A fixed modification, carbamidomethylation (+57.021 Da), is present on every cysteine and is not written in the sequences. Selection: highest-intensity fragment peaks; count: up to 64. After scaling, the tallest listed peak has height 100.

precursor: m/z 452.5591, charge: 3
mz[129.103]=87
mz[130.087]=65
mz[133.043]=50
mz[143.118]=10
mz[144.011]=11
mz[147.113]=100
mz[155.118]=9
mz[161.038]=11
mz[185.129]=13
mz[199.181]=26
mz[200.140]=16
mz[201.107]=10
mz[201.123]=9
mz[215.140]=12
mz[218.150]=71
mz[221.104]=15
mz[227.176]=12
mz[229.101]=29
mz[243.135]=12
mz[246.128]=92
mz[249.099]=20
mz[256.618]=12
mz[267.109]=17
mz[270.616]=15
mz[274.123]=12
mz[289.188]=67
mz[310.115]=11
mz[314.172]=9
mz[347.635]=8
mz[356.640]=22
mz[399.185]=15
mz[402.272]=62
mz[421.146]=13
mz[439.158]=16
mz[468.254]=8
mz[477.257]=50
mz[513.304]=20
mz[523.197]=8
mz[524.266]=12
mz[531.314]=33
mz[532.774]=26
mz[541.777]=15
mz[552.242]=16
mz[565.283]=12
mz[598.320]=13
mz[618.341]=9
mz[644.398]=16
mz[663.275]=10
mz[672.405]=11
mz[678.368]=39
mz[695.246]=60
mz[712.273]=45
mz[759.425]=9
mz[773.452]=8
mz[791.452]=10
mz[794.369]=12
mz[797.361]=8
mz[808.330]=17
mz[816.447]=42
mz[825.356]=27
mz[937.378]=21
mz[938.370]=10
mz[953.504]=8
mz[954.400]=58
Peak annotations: 129.103 (y1-H2O), 130.087 (y1-NH3), 133.043 (a1), 147.113 (y1), 185.129 (LA internal), 200.140 (y2-H2O), 201.123 (y2-NH3), 215.140 (IE-CO internal), 218.150 (y2), 243.135 (IE internal), 246.128 (a2), 249.099 (EH-H2O internal), 267.109 (EH internal), 270.616 (b4++), 274.123 (b2), 289.188 (y3), 310.115 (HGD internal), 314.172 (ELA internal), 347.635 (b6-H2O++), 356.640 (b6++), 402.272 (y4), 439.158 (EHGD internal), 468.254 (y9-H2O++), 477.257 (y9++), 513.304 (y5-H2O), 531.314 (y5), 532.774 (y10-H2O++), 541.777 (y10++), 598.320 (y11++), 644.398 (y6), 712.273 (b6), 759.425 (y7), 797.361 (a7), 816.447 (y8), 825.356 (b7), 953.504 (y9), 954.400 (b8)
What it could be:
  CIEHGDLELAAK [99%]
Modified residues: only the fixed ones
Formula: C57H94N16O20S
Calculated monoisotopic mass: 1354.6551 Da
Bonds covered: 11 of 11
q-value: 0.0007
Neutral mass: 1354.655 Da
Cleavage: one end was not made by the enzyme

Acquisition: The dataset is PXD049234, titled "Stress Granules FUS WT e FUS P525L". The specimen is from Homo sapiens. Sample conditions: material: stress granule immunoprecipitate; genotype: FUS P525L; treatment: anti-GFP pull-down (GFP-G3BP1); stress: sodium arsenite 0.5 mM. enzyme=trypsin. The mass spectrometer used was Orbitrap Exploris 480, with HCD as the fragmentation method.